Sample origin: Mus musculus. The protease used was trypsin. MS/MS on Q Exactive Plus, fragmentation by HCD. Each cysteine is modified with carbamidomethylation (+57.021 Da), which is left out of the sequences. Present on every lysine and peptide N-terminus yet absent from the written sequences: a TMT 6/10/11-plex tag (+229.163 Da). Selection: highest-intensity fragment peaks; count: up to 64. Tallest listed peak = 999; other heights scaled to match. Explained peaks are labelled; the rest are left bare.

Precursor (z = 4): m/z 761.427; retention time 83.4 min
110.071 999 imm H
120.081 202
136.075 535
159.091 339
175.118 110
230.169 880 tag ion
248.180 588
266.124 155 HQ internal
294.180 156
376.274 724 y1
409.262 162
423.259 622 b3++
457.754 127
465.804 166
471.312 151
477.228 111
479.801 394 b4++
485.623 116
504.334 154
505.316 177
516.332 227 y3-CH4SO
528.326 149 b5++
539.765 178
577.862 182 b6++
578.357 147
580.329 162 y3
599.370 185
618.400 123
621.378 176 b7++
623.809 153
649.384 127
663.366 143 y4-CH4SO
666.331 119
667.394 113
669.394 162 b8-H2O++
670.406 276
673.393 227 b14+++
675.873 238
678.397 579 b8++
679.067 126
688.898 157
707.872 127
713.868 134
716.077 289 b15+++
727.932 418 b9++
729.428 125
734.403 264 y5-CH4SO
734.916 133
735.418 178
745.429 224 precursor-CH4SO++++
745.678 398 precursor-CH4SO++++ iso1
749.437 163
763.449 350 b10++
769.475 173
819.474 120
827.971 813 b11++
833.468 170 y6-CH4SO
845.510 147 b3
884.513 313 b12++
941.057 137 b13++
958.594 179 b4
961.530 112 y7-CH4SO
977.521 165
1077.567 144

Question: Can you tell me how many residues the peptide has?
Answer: The peptide has 21 residues.

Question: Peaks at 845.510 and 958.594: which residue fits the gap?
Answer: The separation is 113.084, consistent with leucine or isoleucine (L/I) at residue mass 113.084.

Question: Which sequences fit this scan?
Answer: KEEIPVSNVAELLHQVAM[+15.9949]GM[+15.9949]K 99%

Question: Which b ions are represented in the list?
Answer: b3, b4, b5, b6, b7, b8, b9, b10, b11, b12, b13, b14 and b15.

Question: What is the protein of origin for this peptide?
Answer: Tyrosine-protein kinase ZAP-70 (Zap70, P43404), residues 429 to 449.